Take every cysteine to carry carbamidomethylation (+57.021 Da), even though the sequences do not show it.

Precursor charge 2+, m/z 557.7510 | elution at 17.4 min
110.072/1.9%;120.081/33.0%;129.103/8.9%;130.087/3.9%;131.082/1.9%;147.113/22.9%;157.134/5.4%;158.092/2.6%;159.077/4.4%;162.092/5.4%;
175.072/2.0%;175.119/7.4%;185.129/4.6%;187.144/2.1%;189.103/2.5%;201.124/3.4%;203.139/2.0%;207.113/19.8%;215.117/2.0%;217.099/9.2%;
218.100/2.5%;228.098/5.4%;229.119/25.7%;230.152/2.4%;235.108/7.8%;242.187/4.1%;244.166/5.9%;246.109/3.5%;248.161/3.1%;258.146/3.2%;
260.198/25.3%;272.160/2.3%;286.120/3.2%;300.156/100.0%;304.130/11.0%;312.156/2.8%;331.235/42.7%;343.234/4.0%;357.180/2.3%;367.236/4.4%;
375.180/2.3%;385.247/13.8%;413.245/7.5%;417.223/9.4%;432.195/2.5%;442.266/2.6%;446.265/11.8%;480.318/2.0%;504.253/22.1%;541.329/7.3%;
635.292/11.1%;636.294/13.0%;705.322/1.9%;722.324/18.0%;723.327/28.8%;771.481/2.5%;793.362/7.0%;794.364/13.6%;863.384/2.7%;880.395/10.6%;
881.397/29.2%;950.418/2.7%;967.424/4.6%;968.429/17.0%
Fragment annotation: 120.081 immonium F; 158.092 y1-NH3; 175.119 y1; 207.113 a2; 215.117 y2-NH3; 217.099 b2-H2O; 228.098 int(SSA-H2O); 235.108 b2; 246.109 int(SSA); 304.130 b3-H2O; 417.223 y5; 504.253 y6; 635.292 y7; 722.324 y8; 793.362 y9; 880.395 y10; 967.424 y11
Likeliest peptide: FSSASMSGGAGR (near certain, 99%)
Elemental formula: C44H71N15O17S | Theoretical neutral mass: 1113.4873 Da | Error: +0.1 ppm | Bonds covered: 8 of 11 | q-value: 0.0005 | Protein match: KRT4 protein (KRT4, A4IFP2) | Location: 30-41 | Precursor neutral mass: 1113.487 Da | Specificity: one end was not made by the enzyme | Residues whose order the peaks leave open: G8-G11

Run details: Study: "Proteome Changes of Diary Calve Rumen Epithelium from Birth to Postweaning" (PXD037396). The biological material was derived from Bos taurus. The protease here was trypsin. How were the spectra acquired? On Q Exactive HF, using HCD.